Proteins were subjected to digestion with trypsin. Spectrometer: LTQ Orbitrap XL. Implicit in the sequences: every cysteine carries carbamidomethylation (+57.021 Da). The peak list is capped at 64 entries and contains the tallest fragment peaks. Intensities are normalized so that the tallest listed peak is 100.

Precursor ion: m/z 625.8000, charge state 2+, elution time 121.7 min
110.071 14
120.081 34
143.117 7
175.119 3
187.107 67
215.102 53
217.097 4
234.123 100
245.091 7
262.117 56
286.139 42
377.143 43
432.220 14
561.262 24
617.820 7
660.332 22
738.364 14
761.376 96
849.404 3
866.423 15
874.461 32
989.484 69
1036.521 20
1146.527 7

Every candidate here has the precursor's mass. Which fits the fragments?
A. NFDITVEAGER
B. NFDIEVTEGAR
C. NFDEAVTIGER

Candidate A, NFDITVEAGER.

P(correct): 90%
Annotation: imm F 120.081, y1+ 175.119, a2+ 234.123, b2-NH3+ 245.091, b2+ 262.117, b3+ 377.143, y4+ 432.220, y5+ 561.262, y6+ 660.332, y7+ 761.376, y8+ 874.461, y9+ 989.484